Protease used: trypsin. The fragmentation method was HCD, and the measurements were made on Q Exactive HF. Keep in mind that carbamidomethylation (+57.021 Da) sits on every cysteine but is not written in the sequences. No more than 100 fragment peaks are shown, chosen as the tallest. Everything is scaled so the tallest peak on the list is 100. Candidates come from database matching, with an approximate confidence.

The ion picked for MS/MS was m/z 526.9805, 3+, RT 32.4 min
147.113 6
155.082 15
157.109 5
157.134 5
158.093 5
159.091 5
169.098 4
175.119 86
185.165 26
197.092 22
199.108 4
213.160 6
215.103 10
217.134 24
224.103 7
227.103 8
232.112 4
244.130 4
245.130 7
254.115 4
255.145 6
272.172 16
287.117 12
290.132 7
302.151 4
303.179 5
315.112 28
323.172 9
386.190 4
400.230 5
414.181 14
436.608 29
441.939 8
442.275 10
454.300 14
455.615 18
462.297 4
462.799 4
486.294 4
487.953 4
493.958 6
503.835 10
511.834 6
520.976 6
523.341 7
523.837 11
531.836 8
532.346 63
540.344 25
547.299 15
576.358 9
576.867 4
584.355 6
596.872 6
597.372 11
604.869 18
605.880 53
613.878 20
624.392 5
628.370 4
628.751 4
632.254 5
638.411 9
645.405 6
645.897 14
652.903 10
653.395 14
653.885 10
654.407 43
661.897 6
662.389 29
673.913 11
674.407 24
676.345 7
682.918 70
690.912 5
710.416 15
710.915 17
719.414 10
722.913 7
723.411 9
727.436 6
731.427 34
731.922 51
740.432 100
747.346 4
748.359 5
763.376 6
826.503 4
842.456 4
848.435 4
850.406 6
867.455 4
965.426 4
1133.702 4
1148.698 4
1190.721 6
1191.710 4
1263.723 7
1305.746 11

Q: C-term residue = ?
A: R (arginine).

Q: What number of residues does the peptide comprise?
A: Its length is 14 residues.

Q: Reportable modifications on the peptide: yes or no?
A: Yes. Present: deamidation on N2.

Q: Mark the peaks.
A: y1 at 175.12, y5 at 638.41, y7^2+ at 454.30, y8^2+ at 503.84, y9^2+ at 532.35, y10^2+ at 605.88, y11^2+ at 654.41, y11^3+ at 436.61, y12^2+ at 682.92, y12^3+ at 455.62, y13^2+ at 740.43, y13^3+ at 493.96, b2 at 215.10, y1-18 at 157.11, y1-17 at 158.09, y9-17^2+ at 523.84, y10-17^2+ at 597.37, y11-17^2+ at 645.90, y12-17^2+ at 674.41, y13-17^2+ at 731.92, b2-18 at 197.09, b3-18 at 254.12, a3 at 244.13, prec-18^3+ at 520.98, internal GP at 155.08, internal VI-28 at 185.17, internal VI at 213.16, internal PF-28 at 217.13, internal PF at 245.13, internal GPF at 302.15

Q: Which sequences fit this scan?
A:
* VN[Deamidated]GPFGVIRPPLRR | high